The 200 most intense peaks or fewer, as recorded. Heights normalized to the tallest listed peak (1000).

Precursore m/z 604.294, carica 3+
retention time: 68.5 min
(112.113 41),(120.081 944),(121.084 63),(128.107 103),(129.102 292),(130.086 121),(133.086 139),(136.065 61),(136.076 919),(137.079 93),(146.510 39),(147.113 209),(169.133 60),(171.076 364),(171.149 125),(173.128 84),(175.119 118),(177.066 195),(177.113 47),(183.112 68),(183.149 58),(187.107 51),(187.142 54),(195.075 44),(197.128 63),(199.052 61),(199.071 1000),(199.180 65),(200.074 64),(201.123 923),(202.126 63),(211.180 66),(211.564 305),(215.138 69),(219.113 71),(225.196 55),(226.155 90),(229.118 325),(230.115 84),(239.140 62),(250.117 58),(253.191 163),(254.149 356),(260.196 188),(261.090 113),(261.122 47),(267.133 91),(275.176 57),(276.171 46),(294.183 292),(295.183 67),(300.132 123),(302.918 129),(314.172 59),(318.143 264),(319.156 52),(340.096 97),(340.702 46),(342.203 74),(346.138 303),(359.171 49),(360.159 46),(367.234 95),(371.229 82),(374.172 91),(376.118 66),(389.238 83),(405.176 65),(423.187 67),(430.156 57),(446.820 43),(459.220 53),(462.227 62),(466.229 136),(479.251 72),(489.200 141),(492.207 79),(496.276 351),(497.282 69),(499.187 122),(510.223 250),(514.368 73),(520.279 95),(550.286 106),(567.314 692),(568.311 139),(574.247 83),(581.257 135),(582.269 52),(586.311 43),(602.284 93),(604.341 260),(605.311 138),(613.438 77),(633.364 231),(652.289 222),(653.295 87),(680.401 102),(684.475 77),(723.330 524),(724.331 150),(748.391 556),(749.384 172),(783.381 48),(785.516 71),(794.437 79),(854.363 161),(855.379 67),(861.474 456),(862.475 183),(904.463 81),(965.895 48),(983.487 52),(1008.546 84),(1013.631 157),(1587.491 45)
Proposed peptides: {"[Delta:H(2)C(2)]-LNLEAINYMAADGDFK": "fairly high, 90%"}
Modified residues: an acetaldehyde adduct on the N-terminus; Matched intensity: 37%; Bonds covered: 13 of 15; Protein: Galectin-1 (LGALS1, P09382); Location: 113-128; Neutral mass: 1809.860 Da
Peak annotations: a1 = 112.113; immonium F = 120.081; immonium F 13C = 121.084; y1-H2O = 129.102; y1-NH3 = 130.086; immonium Y = 136.076; immonium Y 13C = 137.079; y1 = 147.113; a2 = 226.155; b2 = 254.149; y2-H2O = 276.171; y2 = 294.183; y2 13C = 295.183; int. LEA = 314.172; b3 = 367.234; y4 = 466.229; b4-NH3 = 479.251; b4 = 496.276; b4 13C = 497.282; b5-NH3 = 550.286; b5 = 567.314; y5 = 581.257; y6 = 652.289; y6 13C = 653.295; b6 = 680.401; y7 = 723.330; y7 13C = 724.331; b7 = 794.437; y8 = 854.363

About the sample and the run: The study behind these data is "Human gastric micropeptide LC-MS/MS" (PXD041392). The sample was obtained from Homo sapiens. Sample details: extract: 3-10 kDa ultrafiltration fraction. Proteolysis was carried out with trypsin. Instrument: Orbitrap Fusion Lumos, HCD.